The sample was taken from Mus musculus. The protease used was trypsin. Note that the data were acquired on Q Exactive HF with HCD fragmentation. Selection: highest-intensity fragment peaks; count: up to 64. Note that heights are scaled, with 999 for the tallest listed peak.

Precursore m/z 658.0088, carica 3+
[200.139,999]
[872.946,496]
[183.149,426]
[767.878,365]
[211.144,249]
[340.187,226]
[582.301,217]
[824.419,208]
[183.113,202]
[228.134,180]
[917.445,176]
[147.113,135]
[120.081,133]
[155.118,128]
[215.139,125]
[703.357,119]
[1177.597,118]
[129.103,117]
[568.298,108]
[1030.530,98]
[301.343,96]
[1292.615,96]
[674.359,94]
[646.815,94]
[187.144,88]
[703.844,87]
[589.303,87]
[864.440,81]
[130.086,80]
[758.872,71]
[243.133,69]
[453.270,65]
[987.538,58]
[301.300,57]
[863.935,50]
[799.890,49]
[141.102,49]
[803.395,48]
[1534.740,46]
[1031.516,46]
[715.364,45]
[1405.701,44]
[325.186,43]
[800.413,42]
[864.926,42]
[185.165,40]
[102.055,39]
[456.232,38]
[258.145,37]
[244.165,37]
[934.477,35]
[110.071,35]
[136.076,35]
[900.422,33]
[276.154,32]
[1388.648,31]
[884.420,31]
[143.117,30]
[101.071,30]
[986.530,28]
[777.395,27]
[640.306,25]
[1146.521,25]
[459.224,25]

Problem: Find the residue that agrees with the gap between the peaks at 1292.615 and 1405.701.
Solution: The residue matching the gap of 113.086 is leucine or isoleucine (L/I), residue mass 113.084.

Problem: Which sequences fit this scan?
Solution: NLPLELDFLNEGRNAEK, 0.99

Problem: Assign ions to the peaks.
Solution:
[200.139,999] a2
[872.946,496] y15++
[183.149,426] LP-CO internal
[767.878,365] y13++
[211.144,249] LP internal
[340.187,226] PLE internal
[582.301,217] y15+++
[824.419,208] y14++
[183.113,202] ?
[228.134,180] b2
[917.445,176] y8
[147.113,135] y1
[120.081,133] F immonium
[155.118,128] ?
[215.139,125] LE-CO internal
[703.357,119] y12++
[1177.597,118] y10
[129.103,117] y1-H2O
[568.298,108] PLELD internal
[1030.530,98] y9
[301.343,96] ?
[1292.615,96] y11
[674.359,94] y6
[646.815,94] y11++
[187.144,88] ?
[703.844,87] ?
[589.303,87] y10++
[864.440,81] y15-NH3++
[130.086,80] y1-NH3
[758.872,71] y13-H2O++
[243.133,69] LE internal
[453.270,65] LPLE internal
[987.538,58] ?
[301.300,57] ?
[863.935,50] y15-H2O++
[799.890,49] ?
[141.102,49] ?
[803.395,48] y7
[1534.740,46] y13
[1031.516,46] ?
[715.364,45] PLELDF internal
[1405.701,44] y12
[325.186,43] b3
[800.413,42] ?
[864.926,42] ?
[185.165,40] ?
[102.055,39] E immonium
[456.232,38] ?
[258.145,37] y2-H2O
[244.165,37] ?
[934.477,35] ?
[110.071,35] ?
[136.076,35] ?
[900.422,33] y8-NH3
[276.154,32] y2
[1388.648,31] ?
[884.420,31] ?
[143.117,30] ?
[101.071,30] ?
[986.530,28] ?
[777.395,27] ?
[640.306,25] ?
[1146.521,25] ?
[459.224,25] y8++